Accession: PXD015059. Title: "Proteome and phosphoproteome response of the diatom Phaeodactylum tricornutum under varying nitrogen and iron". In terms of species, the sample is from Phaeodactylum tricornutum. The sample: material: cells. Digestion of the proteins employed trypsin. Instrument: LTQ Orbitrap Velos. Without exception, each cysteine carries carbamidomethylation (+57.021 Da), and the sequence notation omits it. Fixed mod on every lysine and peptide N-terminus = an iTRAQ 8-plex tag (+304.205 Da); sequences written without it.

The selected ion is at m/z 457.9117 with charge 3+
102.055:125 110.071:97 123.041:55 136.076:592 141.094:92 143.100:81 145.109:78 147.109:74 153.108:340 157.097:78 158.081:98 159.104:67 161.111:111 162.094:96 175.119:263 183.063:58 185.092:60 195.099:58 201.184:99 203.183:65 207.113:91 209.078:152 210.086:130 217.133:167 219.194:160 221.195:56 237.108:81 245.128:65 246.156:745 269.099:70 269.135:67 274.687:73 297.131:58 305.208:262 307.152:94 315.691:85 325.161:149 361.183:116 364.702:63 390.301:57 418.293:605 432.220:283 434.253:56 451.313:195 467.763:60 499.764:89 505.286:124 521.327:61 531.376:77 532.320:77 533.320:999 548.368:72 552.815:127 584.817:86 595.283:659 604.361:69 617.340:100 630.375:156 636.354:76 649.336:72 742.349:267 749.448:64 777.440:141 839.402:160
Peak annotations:
- b2, 533.320
- y2, 246.156
- y5, 595.283
- b1, 418.293
- immonium Y, 136.076
- y4, 432.220
- y6, 742.349
- y1, 175.119
- PF-CO internal, 217.133
- y7, 839.402
- b3, 630.375
- b4, 777.440
- y3, 361.183
- PF internal, 245.128
- a4, 749.448
- a1, 390.301
Leading candidate: LDPFYADAR, secure
Modified residues: only the fixed ones
Molecular formula: C56[13C]7H94N15[15N]O18
Precursor error: -0.3 ppm
Cleavages seen: 8 of 8
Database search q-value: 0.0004
Source protein: Gfo/Idh/MocA-like oxidoreductase N-terminal domain-containing protein (PHATR_46694, B5Y3H3)
Position in protein: 172-180